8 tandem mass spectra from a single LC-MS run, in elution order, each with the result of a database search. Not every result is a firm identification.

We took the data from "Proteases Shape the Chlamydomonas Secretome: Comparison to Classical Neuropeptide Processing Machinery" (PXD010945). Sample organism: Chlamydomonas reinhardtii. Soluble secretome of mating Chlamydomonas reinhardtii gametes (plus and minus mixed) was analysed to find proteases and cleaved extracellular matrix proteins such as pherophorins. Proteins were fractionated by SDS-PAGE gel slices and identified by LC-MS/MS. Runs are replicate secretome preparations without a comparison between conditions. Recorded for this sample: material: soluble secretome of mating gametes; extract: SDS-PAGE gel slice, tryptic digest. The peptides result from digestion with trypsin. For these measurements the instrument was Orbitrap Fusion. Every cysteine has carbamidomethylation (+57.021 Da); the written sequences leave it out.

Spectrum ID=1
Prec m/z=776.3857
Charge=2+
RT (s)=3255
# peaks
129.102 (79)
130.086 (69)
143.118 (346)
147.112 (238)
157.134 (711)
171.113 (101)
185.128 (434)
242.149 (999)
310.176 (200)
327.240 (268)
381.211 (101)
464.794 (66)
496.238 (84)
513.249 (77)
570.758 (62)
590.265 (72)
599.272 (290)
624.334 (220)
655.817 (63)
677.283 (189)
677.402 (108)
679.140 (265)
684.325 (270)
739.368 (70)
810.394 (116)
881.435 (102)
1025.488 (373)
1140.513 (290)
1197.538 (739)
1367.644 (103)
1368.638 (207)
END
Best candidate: no peptide assigned

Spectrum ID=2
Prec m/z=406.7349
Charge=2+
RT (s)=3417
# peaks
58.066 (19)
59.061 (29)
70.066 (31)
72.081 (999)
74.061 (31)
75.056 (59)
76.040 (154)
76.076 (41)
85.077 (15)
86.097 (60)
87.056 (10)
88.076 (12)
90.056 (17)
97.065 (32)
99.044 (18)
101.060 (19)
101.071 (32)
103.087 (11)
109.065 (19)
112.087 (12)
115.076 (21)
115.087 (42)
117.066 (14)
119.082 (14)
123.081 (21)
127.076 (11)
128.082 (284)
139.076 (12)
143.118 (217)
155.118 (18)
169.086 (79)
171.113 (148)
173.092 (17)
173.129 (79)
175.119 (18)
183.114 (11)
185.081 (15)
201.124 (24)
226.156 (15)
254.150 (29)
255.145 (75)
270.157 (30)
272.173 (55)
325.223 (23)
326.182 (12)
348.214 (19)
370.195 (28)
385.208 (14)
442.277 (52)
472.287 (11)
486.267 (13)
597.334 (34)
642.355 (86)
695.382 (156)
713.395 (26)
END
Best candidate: unknown

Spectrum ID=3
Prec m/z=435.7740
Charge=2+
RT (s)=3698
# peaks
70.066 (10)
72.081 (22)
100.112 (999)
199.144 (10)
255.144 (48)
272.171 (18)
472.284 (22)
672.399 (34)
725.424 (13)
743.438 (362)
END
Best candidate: not identified

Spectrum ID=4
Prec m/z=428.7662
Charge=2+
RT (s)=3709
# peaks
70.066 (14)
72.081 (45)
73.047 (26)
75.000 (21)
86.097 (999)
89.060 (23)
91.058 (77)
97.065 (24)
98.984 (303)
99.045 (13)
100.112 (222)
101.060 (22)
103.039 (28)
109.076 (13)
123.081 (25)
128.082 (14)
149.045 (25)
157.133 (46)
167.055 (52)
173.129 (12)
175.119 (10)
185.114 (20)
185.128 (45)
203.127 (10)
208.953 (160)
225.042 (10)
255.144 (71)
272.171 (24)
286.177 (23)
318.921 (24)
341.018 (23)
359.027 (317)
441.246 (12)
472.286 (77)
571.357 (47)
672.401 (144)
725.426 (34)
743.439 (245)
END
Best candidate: not identified

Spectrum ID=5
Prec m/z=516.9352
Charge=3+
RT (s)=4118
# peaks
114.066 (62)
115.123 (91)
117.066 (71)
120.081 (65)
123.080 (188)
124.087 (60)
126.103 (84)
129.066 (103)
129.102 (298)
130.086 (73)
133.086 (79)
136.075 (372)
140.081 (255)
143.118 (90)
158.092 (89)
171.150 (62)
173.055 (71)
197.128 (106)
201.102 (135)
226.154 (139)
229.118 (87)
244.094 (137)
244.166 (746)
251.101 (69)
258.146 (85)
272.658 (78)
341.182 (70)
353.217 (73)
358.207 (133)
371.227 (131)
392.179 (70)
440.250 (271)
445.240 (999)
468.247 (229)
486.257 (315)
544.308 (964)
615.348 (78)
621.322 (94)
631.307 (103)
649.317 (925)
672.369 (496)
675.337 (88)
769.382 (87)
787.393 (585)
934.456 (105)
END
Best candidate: no peptide assigned

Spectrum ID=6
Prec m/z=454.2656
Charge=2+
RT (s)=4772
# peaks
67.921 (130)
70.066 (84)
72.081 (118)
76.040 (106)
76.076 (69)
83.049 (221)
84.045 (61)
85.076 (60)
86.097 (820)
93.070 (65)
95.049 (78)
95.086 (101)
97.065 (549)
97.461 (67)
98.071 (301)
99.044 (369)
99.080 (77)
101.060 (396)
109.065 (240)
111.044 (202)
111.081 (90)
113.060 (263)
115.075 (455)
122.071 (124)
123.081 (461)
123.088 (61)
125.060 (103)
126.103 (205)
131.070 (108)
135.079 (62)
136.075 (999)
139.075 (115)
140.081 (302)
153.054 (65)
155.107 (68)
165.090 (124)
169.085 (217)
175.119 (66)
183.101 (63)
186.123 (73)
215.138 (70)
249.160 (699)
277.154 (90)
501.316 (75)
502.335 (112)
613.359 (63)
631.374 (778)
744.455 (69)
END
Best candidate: not identified

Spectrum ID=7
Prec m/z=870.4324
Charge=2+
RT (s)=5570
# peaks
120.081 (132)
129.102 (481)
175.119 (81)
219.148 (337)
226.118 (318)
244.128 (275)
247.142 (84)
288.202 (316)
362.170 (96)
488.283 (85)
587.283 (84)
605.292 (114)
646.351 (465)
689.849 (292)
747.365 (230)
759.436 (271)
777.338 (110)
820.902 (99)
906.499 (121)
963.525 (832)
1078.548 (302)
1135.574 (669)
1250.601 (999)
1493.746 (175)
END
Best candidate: no peptide assigned

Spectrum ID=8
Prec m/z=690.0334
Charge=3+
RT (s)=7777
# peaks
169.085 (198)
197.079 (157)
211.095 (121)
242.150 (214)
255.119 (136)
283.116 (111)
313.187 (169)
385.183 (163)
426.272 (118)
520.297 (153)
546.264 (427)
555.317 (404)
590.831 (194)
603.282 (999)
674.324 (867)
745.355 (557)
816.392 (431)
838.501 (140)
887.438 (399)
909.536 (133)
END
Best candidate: unidentified